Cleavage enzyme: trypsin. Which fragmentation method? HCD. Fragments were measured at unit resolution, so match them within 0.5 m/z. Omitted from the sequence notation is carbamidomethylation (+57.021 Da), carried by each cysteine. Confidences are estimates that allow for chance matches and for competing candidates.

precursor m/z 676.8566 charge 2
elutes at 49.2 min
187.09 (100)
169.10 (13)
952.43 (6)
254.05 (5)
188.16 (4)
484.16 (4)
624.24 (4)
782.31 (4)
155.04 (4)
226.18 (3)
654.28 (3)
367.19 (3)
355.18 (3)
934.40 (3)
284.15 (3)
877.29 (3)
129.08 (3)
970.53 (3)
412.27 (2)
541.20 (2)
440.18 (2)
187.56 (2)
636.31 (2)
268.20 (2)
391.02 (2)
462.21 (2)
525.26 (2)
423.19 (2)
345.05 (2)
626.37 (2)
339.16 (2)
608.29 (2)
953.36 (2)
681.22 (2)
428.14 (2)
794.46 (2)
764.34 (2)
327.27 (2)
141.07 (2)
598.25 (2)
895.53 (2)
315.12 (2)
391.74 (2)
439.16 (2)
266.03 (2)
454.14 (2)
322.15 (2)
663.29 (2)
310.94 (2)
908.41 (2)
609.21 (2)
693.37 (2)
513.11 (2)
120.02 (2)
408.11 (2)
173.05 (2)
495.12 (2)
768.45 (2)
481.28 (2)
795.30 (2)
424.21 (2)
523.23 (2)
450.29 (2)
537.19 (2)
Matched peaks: 169.10 (y2-H2O) | 187.09 (y2) | 339.16 (a4) | 367.19 (b4) | 440.18 (y5) | 525.26 (b6) | 541.20 (y6) | 624.24 (y7-H2O) | 626.37 (a7) | 636.31 (b7-H2O) | 654.28 (b7) | 952.43 (b11-H2O) | 953.36 (b11-H2O isotope) | 970.53 (b11)
Top hit: LGPVSAEGTTGPVPA (0.99)
Modifications: none
Chemical formula: C59H97N15O21
Calculated mass: 1351.6983 Da
Intensity explained: 57%
Precursor neutral mass: 1351.699 Da
Peptide ends: one end was not made by the enzyme